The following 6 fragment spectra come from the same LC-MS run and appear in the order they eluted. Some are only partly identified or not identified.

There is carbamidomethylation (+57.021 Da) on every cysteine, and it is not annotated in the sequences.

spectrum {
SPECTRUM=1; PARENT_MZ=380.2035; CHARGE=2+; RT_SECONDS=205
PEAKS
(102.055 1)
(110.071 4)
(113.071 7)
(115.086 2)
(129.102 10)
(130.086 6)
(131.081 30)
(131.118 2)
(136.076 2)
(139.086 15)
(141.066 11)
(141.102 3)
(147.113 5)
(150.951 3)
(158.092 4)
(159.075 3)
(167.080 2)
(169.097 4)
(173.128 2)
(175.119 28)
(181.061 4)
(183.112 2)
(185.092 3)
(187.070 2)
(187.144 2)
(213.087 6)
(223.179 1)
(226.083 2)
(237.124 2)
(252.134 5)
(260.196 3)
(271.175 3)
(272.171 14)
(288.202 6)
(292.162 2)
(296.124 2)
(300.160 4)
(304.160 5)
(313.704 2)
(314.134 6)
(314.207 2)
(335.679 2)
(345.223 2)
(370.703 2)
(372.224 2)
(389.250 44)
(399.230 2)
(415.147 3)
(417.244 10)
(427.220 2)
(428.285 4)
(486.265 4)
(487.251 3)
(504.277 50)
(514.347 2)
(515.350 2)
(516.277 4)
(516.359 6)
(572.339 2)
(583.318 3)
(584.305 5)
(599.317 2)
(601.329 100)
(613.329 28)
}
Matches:
1. SAPSIER, probability 45%
2. ASPSLER, probability 40%
Observed mass: 758.392 Da
Identified fragments for the first candidate: 102.06 is E immonium | 131.08 is a2+ | 141.07 is b2-H2O+ | 141.10 is int. AP-CO | 158.09 is y1-NH3+ | 159.08 is b2+ | 167.08 is int. PS-H2O | 169.10 is int. AP | 175.12 is y1+ | 185.09 is int. PS | 292.16 is y5-H2O++ | 304.16 is y2+ | 399.23 is y3-H2O+ | 417.24 is y3+ | 427.22 is int. PSIE | 486.27 is y4-H2O+ | 487.25 is y4-NH3+ | 504.28 is y4+ | 583.32 is y5-H2O+ | 584.31 is y5-NH3+ | 601.33 is y5+

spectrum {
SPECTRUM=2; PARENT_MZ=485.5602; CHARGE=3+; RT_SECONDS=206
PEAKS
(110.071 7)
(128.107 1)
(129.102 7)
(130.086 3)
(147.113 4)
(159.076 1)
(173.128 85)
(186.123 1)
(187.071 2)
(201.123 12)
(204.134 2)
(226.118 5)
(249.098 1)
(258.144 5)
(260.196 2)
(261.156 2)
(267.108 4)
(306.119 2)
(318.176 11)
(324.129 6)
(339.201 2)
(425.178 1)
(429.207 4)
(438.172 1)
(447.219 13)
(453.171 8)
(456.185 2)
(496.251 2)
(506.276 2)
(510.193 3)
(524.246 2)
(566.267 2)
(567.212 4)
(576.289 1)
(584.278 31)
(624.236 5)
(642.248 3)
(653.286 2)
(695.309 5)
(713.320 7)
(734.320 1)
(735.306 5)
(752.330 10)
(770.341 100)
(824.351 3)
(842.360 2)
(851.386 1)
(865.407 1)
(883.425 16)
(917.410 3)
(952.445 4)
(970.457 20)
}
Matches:
1. HLDTHSEEPAYR, probability 35%
2. GLNSESM[Oxidation]TEETLK, probability 10%
Observed mass: 1453.659 Da
Identified fragments for the first candidate: 110.07 is H immonium | 506.28 is y4+ | 851.39 is y7+ | 970.46 is y8-H2O+

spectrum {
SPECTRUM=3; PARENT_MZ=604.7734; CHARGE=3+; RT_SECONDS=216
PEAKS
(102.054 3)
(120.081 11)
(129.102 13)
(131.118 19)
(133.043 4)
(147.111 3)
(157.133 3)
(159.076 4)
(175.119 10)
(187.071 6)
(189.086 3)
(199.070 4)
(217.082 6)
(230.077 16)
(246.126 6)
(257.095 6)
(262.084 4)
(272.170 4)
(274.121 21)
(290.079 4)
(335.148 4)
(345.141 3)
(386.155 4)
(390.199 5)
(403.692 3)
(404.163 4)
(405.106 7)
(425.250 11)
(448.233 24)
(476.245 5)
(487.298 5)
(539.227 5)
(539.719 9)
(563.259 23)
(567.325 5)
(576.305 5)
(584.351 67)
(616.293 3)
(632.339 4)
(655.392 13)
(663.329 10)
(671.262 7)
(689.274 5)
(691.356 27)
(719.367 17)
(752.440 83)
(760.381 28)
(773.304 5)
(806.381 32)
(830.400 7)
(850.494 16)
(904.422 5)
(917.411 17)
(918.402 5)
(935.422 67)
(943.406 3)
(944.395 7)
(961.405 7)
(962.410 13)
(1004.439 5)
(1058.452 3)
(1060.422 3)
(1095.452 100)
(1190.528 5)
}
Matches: unidentified
Observed mass: 1811.298 Da

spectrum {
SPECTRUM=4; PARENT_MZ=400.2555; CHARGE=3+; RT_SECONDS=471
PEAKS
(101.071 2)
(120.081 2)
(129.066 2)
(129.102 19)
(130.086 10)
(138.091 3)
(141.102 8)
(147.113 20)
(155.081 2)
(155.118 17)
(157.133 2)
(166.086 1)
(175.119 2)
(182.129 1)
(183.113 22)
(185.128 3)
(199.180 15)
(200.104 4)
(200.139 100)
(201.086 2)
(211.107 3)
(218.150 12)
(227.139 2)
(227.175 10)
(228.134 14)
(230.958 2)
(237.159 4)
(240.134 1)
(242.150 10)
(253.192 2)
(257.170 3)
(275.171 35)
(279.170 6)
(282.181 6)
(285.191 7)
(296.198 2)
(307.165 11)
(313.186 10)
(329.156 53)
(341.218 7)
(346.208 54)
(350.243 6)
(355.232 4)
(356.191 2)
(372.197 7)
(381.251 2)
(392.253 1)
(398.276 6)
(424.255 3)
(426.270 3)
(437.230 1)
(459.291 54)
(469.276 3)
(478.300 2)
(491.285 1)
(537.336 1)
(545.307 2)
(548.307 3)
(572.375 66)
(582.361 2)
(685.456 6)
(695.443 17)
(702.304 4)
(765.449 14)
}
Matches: none found
Observed mass: 1197.745 Da

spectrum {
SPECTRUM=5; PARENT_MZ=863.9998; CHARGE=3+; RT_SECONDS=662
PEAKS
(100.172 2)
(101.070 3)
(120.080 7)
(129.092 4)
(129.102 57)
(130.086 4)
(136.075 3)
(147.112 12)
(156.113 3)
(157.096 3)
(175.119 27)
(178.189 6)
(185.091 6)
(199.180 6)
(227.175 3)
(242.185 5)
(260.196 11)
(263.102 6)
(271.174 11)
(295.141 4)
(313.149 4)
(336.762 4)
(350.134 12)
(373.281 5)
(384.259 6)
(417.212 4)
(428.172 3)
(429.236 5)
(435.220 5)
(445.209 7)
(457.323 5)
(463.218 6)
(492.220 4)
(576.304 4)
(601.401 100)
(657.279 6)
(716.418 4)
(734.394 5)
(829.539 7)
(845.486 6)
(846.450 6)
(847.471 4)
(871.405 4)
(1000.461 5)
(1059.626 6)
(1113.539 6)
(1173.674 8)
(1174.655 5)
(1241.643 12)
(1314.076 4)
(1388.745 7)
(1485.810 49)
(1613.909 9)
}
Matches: no confident match
Observed mass: 2588.978 Da

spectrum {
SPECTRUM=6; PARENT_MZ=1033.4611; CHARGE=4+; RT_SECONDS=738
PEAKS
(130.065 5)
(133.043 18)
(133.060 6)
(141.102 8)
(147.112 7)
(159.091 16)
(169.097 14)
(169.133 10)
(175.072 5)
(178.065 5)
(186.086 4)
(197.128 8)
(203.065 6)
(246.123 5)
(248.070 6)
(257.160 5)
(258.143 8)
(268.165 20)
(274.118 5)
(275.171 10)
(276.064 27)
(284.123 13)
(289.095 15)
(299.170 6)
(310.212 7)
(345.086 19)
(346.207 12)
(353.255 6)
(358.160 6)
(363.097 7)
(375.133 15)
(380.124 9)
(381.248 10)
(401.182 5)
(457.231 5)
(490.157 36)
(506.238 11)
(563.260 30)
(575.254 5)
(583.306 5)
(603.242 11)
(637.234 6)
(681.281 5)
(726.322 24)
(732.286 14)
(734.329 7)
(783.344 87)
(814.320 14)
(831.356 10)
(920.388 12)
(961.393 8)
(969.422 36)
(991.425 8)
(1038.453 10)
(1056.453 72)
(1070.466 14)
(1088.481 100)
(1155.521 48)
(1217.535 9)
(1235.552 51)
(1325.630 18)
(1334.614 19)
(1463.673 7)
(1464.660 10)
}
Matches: no confident match
Observed mass: 4129.815 Da

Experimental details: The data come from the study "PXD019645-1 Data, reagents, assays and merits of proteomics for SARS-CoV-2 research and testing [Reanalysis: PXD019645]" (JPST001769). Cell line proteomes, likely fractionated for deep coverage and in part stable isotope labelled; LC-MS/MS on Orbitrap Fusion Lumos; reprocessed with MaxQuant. The proteins underwent trypsin digestion. The experiment used Orbitrap Fusion Lumos as its mass spectrometer.